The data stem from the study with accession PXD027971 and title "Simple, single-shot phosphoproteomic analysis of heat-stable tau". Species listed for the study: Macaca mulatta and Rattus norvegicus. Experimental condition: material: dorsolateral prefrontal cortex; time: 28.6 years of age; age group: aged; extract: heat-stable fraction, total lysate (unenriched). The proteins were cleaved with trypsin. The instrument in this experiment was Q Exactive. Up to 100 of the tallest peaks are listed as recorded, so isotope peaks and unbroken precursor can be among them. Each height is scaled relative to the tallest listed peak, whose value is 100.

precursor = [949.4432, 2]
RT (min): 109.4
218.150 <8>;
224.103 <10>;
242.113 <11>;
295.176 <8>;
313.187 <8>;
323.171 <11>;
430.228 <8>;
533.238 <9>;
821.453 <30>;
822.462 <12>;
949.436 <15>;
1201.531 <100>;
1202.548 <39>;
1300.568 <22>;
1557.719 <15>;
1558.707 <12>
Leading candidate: GPSVGAEVPDVDLECPDAK
Confidence: 0.90
Mods: none | Mass error: -3.0 ppm | Explained intensity: 54%
Marked peaks: 218.150 -> y2, 224.103 -> b3-H2O, 242.113 -> b3, 323.171 -> b4-H2O, 430.228 -> y4, 533.238 -> y5, 1201.531 -> y11, 1557.719 -> y15